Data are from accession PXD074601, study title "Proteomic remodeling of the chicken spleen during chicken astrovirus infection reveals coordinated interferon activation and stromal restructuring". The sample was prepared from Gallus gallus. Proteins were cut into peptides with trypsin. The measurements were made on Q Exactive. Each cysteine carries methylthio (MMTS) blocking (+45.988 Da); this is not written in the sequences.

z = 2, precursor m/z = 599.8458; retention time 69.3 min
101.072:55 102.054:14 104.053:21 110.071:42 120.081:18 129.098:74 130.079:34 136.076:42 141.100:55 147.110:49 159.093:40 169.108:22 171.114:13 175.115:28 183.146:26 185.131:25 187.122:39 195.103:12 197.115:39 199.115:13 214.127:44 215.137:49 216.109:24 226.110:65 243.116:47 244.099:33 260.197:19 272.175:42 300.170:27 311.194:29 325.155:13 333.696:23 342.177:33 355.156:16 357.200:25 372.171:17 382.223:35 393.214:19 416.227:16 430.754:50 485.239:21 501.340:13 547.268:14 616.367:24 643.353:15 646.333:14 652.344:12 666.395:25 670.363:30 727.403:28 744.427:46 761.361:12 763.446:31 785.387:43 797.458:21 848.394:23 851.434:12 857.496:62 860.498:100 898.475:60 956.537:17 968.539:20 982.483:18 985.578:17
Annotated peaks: 260.197 [y2], 501.340 [y4], 616.367 [y5], 744.427 [y6], 342.177 [b3], 300.170 [y5-NH3^2], 727.403 [y6-NH3], 968.539 [y8-NH3], 325.155 [b3-NH3], 101.072 [imm. Q]
Match: VNQIQDQLLK
ID confidence: confident, 99%
Modifications: none | Theoretical neutral mass: 1197.6717 Da | Backbone bonds with an ion: 5 of 9 | From protein: TBC1 domain family member 5 (TBC1D5, A0A8V0X5W4) | Position in protein: 335-344 | Neutral mass: 1197.677 Da